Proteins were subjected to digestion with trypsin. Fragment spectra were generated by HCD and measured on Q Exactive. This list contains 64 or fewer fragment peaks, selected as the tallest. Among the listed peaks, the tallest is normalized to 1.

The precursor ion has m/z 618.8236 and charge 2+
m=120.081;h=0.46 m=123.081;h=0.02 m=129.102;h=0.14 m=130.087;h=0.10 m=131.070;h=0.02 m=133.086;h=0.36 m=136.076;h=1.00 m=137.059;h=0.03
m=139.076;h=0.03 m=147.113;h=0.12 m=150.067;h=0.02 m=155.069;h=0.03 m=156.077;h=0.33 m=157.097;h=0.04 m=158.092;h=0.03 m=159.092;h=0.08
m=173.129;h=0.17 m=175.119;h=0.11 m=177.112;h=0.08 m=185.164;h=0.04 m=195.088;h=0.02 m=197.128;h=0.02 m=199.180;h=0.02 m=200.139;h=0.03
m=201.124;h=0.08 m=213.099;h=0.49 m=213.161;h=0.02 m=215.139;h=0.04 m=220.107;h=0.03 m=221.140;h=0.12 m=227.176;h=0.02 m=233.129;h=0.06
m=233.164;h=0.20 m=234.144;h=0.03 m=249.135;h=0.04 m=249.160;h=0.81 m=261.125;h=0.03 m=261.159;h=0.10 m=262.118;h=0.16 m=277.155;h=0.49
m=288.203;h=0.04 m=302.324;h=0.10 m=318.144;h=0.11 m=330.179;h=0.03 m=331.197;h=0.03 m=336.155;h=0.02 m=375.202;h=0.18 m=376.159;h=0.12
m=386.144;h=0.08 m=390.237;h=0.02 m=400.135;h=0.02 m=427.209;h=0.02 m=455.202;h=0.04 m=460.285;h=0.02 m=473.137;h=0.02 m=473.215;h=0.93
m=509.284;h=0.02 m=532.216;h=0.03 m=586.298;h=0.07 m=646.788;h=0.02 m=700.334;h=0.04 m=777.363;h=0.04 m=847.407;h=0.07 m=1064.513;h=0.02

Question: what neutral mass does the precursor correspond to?
1235.633 Da, obtained as 2 × (m/z − 1.00728).

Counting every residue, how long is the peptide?
Residues: 10.

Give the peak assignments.
F immonium 120.081; Y immonium 136.076; y1 156.077; y2-H2O 195.088; int LI-CO 199.180; y2 213.099; int LI 227.176; int PY-CO 233.129; int IF-CO 233.164; a2 249.160; int PY 261.125; int IF 261.159; int FN 262.118; b2 277.155; int PYG 318.144; int IFN 375.202; y3 376.159; b3 390.237; y4-H2O 455.202; y4 473.215; y5 586.298; y6 700.334; y7 847.407

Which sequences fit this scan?
* YLIFNIPYGH: 99%

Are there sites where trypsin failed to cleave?
None.

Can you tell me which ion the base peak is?
The m/z 136.076 peak is Y immonium, meaning the immonium ion of tyrosine.

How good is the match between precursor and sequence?
The calculated value is m/z 618.8242, and the resulting error is -1.0 ppm.

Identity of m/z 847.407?
Peak at m/z 847.407, assigned y7: the last 7 residues (FNIPYGH), charge 1+.